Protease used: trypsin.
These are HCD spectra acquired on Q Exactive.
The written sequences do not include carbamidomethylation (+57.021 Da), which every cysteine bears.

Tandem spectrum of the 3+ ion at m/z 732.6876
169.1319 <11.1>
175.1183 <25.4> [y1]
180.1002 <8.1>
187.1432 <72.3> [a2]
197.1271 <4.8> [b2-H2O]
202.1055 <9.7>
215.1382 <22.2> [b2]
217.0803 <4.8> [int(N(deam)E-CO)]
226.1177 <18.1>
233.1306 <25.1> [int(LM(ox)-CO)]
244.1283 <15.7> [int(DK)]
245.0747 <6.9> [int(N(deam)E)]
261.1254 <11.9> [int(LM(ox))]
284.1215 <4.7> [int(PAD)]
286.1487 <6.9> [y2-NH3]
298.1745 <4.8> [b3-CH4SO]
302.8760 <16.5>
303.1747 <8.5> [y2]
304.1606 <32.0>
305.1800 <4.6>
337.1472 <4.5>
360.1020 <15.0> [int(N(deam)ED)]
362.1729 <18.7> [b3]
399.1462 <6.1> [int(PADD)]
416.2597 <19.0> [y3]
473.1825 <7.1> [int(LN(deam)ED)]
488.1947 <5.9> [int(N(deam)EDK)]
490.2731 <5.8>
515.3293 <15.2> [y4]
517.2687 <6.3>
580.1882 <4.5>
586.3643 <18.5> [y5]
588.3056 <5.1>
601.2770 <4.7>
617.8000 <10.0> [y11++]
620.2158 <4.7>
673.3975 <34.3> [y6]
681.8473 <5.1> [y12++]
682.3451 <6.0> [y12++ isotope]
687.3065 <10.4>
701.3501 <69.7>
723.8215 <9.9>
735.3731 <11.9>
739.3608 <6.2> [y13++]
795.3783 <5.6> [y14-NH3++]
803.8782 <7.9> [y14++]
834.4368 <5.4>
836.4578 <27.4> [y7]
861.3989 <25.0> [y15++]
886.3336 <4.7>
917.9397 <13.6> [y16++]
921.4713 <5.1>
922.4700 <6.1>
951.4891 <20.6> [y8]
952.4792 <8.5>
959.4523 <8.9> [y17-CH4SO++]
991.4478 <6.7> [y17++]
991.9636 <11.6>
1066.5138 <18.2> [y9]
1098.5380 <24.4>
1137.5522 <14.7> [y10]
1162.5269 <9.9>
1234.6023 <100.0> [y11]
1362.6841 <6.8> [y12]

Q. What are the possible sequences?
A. TLM(ox)LN(deam)EDKPADDYSAVLQR
Certainty: 98%

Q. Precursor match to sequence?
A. The computed m/z is 732.6878; the error is therefore -0.3 ppm.